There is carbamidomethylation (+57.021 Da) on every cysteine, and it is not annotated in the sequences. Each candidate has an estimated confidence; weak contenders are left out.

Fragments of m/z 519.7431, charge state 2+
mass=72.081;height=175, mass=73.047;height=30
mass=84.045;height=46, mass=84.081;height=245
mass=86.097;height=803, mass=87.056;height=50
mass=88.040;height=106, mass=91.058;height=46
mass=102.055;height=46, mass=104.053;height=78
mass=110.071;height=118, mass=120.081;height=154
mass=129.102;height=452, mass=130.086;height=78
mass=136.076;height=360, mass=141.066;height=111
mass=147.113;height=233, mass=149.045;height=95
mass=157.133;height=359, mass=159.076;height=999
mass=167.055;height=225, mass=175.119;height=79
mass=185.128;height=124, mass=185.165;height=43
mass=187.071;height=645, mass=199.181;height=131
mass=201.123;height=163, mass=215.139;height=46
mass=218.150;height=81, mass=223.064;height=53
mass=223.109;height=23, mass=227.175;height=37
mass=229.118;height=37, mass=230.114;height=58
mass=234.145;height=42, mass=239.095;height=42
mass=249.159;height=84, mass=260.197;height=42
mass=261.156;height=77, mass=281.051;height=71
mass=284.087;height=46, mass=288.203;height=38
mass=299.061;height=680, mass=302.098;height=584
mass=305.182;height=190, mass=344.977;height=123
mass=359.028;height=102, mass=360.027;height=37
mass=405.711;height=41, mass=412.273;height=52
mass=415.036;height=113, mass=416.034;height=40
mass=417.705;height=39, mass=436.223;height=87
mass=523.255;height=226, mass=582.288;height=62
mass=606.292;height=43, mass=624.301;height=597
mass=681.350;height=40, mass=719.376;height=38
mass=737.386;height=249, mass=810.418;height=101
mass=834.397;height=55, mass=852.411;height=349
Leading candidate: DADLTSMSAK (almost certain)
Modifications: none | Elemental formula: C41H71N11O18S | Cleavages seen: 8 of 9 | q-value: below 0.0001 | Taxon: Nasonia vitripennis | Measured neutral mass: 1037.472 Da | Order not shown by the fragments: D1-A2
Ion assignments:
mass=72.081;height=175 none, mass=73.047;height=30 none
mass=84.045;height=46 none, mass=84.081;height=245 imm(K-17)
mass=86.097;height=803 imm(L/I), mass=87.056;height=50 none
mass=88.040;height=106 a1, mass=91.058;height=46 none
mass=102.055;height=46 none, mass=104.053;height=78 imm(M)
mass=110.071;height=118 none, mass=120.081;height=154 none
mass=129.102;height=452 y1-18, mass=130.086;height=78 y1-17
mass=136.076;height=360 none, mass=141.066;height=111 none
mass=147.113;height=233 y1, mass=149.045;height=95 none
mass=157.133;height=359 none, mass=159.076;height=999 a2
mass=167.055;height=225 none, mass=175.119;height=79 none
mass=185.128;height=124 none, mass=185.165;height=43 none
mass=187.071;height=645 b2, mass=199.181;height=131 none
mass=201.123;height=163 y2-17, mass=215.139;height=46 int. LT
mass=218.150;height=81 y2, mass=223.064;height=53 none
mass=223.109;height=23 none, mass=227.175;height=37 none
mass=229.118;height=37 int. DL, mass=230.114;height=58 none
mass=234.145;height=42 none, mass=239.095;height=42 none
mass=249.159;height=84 none, mass=260.197;height=42 none
mass=261.156;height=77 none, mass=281.051;height=71 none
mass=284.087;height=46 b3-18, mass=288.203;height=38 none
mass=299.061;height=680 none, mass=302.098;height=584 b3
mass=305.182;height=190 y3, mass=344.977;height=123 none
mass=359.028;height=102 none, mass=360.027;height=37 none
mass=405.711;height=41 none, mass=412.273;height=52 none
mass=415.036;height=113 none, mass=416.034;height=40 none
mass=417.705;height=39 y8-18^2+, mass=436.223;height=87 y4
mass=523.255;height=226 y5, mass=582.288;height=62 none
mass=606.292;height=43 y6-18, mass=624.301;height=597 y6
mass=681.350;height=40 none, mass=719.376;height=38 y7-18
mass=737.386;height=249 y7, mass=810.418;height=101 none
mass=834.397;height=55 y8-18, mass=852.411;height=349 y8

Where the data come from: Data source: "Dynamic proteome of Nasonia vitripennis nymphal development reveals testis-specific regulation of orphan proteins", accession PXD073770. In terms of species, the sample is from Nasonia vitripennis. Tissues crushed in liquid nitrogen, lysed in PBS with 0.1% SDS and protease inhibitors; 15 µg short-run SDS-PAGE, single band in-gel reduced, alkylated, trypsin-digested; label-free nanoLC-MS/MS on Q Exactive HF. Digestion protease: trypsin. The mass spectrometer was Q Exactive HF.